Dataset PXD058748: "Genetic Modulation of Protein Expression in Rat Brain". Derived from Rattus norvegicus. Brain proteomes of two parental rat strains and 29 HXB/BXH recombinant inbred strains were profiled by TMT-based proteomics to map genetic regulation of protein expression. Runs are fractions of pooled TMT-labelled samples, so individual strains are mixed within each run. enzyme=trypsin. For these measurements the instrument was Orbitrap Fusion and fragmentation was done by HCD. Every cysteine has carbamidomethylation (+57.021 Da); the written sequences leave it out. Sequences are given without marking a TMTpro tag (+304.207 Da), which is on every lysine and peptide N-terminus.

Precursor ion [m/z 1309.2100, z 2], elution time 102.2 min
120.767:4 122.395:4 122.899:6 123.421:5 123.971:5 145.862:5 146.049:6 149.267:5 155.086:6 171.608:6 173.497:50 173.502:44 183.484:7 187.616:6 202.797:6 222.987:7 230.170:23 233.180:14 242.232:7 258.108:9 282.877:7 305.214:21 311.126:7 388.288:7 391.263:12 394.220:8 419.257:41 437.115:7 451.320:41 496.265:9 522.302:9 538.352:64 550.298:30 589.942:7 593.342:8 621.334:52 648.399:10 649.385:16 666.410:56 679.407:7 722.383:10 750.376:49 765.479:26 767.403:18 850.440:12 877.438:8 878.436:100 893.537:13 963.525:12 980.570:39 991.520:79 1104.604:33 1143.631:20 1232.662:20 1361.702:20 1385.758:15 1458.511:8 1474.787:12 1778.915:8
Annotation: 451.320 (y_1), 538.352 (y_2), 666.410 (y_3), 765.479 (y_4), 893.537 (y_5), 980.570 (y_6), 1143.631 (y_7), 1385.758 (y_9), 419.257 (b_1), 550.298 (b_2), 621.334 (b_3), 750.376 (b_4), 878.436 (b_5), 991.520 (b_6), 1104.604 (b_7), 1232.662 (b_8), 1361.702 (b_9), 1474.787 (b_10), 648.399 (y_3-H2O), 649.385 (y_3-NH3), 391.263 (a_1), 522.302 (a_2), 593.342 (a_3), 722.383 (a_4), 850.440 (a_5), 963.525 (a_6), 258.108 (internal EQ), 305.214 (cleaved tag)
ID: NMAEQIIQEIYSQVQSK, probability 99%
PTMs: only the fixed ones
Molecular formula: C102[13C]14H191N25[15N]4O36S
Theoretical neutral mass: 2616.4078 Da
Error: -0.9 ppm
Share of listed intensity explained: 72%
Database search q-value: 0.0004
Source protein: Transketolase (Tkt, P50137)
Location: 265-281
Species: Rattus norvegicus
Measured neutral mass: 2616.405 Da